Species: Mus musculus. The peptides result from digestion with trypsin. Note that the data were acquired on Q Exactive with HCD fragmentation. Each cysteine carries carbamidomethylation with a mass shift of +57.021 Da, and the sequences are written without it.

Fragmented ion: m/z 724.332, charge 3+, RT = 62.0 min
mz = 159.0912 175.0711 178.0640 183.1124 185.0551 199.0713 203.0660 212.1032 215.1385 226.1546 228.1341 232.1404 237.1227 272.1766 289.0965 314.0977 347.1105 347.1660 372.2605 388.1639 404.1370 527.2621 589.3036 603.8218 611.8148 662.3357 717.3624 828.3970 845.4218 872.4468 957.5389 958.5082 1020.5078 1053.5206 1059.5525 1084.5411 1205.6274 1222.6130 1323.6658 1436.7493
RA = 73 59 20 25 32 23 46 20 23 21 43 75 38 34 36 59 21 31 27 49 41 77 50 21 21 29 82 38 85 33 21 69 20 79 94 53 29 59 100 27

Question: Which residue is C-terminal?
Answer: Arginine (R)

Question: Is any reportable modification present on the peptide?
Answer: Yes. To be listed: a diglycine remnant of ubiquitin on K14.

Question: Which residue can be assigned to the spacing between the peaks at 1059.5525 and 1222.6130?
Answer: The gap is 163.0605, which matches tyrosine (Y), residue mass 163.0633.

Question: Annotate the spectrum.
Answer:
m/z 232.1404: y_2+ +GR
m/z 347.1660: y_3+ +D
m/z 589.3036: y_4+ +K(gg)
m/z 717.3624: y_5+ +Q
m/z 845.4218: y_6+ +Q
m/z 958.5082: y_7+ +L
m/z 1059.5525: y_8+ +T
m/z 1222.6130: y_9+ +Y
m/z 611.8148: y_9++
m/z 1323.6658: y_10+ +T
m/z 662.3357: y_10++
m/z 1436.7493: y_11+ +I
m/z 203.0660: b_2+ +DS
m/z 828.3970: y_6-NH3+
m/z 185.0551: b_2-H2O+
m/z 314.0977: b_3-H2O+
m/z 175.0711: a_2+
m/z 215.1385: int. IT
m/z 404.1370: int. GCW
m/z 159.0912: imm W

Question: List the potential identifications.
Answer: DSEGCWITYTLQQK(gg)DGR
Confidence in the match: 0.99
Close rivals: none

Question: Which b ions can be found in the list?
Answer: b2.